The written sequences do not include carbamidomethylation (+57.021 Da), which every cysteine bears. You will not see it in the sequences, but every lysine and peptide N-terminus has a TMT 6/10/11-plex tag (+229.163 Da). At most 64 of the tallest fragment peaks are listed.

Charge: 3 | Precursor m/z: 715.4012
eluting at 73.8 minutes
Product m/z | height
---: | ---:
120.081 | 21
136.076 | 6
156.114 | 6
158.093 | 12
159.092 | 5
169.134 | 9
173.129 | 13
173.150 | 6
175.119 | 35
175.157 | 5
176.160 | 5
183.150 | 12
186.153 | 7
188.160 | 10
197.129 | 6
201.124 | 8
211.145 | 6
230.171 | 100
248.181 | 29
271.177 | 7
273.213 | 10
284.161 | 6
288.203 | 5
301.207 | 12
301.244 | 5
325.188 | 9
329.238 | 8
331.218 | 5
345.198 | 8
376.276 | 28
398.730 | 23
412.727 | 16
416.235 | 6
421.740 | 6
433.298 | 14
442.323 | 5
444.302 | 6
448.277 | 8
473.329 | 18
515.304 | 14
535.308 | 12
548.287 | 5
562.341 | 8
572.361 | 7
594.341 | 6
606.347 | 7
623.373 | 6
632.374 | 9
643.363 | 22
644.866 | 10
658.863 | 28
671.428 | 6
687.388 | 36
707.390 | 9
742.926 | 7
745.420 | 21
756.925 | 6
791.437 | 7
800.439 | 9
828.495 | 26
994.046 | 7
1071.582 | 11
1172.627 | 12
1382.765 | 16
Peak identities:
m/z 120.08: Imm-F
m/z 158.09: y1-NH3
m/z 175.12: y1
m/z 230.17: whole tag
m/z 271.18: y2-NH3
m/z 273.21: a1
m/z 284.16: int(PVS)
m/z 288.20: y2
m/z 301.21: b1
m/z 421.74: b6-NH3^2
m/z 448.28: b2
m/z 535.31: b3
m/z 594.34: b10^2
m/z 606.35: b4
m/z 632.37: y6
m/z 643.36: y13^2
m/z 658.86: b11^2
m/z 707.39: b12^2
m/z 745.42: b5-NH3
m/z 756.93: b13^2
m/z 791.44: b14-H2O^2
m/z 800.44: b14^2
m/z 828.50: y8
m/z 1071.58: y11
m/z 1172.63: y12
m/z 1382.77: y14
Sequence: AFSARPLTGGEPVSLGSLR [0.90]
Modifications: only the fixed ones
Elemental formula: C92[13C]4H159N26[15N]O28
Explained intensity: 52%
Bonds covered: 15 of 18
Taxon: Mus musculus
Cleavage: one end was not made by the enzyme
Residues the ladder does not order: L15-S17

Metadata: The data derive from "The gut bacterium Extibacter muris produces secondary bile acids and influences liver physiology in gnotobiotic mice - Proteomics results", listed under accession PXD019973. Sample: Mus musculus. Mice were colonized from birth with the minimal microbiota Oligo-MM with or without Extibacter muris and fed a low-fat or high-fat diet for eight weeks. Liver proteomes were measured by TMT-labelled untargeted proteomics to assess the effect of E. muris colonization. The protease used was trypsin. Instrument: Q Exactive HF.